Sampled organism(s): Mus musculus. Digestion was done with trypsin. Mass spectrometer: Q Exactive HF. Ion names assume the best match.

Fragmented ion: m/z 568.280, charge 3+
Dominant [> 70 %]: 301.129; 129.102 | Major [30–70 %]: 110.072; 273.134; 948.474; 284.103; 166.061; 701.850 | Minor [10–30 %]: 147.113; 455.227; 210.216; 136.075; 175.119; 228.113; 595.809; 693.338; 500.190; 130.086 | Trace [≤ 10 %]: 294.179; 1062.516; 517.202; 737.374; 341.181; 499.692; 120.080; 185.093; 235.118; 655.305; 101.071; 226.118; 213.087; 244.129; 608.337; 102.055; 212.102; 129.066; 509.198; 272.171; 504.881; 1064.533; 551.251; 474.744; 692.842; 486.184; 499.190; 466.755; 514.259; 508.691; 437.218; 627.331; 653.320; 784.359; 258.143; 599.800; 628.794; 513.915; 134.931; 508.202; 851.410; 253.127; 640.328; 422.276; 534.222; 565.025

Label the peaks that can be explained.
imm E: 102.055
imm H: 110.072
imm F: 120.080
y1-18: 129.102
y1-17: 130.086
imm Y: 136.075
y1: 147.113
internal-PD-28: 185.093
internal-NP: 212.102
internal-PD: 213.087
internal-HP: 235.118
internal-DK: 244.129
internal-EK: 258.143
a2: 273.134
y2: 294.179
b2: 301.129
internal-PDK: 341.181
y3: 422.276
y8(2+): 474.744
y10(2+): 595.809
y5: 608.337
y11(2+): 653.320
internal-PNEGEK: 655.305
y12-18(2+): 692.842
y12-17(2+): 693.338
y12(2+): 701.850
y6: 737.374
y7: 851.410
y8: 948.474
y9: 1062.516

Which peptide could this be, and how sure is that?
YHPDKNPNEGEKFK (prob. 0.99)